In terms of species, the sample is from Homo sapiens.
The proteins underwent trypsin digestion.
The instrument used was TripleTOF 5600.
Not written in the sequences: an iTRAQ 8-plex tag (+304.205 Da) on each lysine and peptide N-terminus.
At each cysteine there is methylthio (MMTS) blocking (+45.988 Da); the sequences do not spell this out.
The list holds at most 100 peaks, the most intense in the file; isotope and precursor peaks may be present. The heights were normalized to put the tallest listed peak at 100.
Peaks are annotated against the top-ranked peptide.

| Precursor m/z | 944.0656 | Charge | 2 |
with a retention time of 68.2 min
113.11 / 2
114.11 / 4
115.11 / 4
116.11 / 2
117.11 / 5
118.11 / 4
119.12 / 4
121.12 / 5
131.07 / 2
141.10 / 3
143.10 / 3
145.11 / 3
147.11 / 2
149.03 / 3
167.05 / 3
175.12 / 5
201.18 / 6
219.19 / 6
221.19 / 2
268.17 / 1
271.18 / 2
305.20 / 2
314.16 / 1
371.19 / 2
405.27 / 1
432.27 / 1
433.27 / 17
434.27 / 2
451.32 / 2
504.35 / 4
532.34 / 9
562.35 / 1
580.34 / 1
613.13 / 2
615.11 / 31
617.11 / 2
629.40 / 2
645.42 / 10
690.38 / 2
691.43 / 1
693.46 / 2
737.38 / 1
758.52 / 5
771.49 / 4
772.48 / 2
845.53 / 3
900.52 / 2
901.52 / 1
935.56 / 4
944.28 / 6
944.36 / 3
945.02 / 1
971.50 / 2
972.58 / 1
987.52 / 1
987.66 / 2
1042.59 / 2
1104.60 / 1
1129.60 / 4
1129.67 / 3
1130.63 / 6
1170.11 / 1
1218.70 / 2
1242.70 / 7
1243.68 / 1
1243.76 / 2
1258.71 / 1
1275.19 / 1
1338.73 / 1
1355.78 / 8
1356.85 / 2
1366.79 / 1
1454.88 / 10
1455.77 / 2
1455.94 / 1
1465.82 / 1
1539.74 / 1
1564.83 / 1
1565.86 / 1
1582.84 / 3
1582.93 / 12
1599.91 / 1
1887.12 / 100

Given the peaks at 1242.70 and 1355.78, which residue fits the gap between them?
Gap 113.08: leucine or isoleucine (L/I), residue mass 113.08.

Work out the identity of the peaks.
175.12 [y1 +R], 629.40 [y5], 900.52 [y8 +EAA], 1042.59 [y10 +AA], 1129.60 [y11 +S], 1242.70 [y12 +L], 1355.78 [y13 +L], 1454.88 [y14 +V], 433.27 [b1 +Q], 532.34 [b2 +V], 645.42 [b3 +L], 758.52 [b4 +L], 845.53 [b5 +S], 1258.71 [b10], 1599.91 [b13 +EVI], 271.18 [y2-NH3], 504.35 [a2], 935.56 [p-NH3++], 1887.12 [p], 371.19 [internal AAEV], 113.11 [tag reporter], 114.11 [tag reporter], 115.11 [tag reporter], 116.11 [tag reporter], 117.11 [tag reporter], 118.11 [tag reporter], 119.12 [tag reporter], 121.12 [tag reporter], 901.52 [y8 M+1]

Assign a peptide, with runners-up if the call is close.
{"QVLLSAAEAAEVILR": "99%"}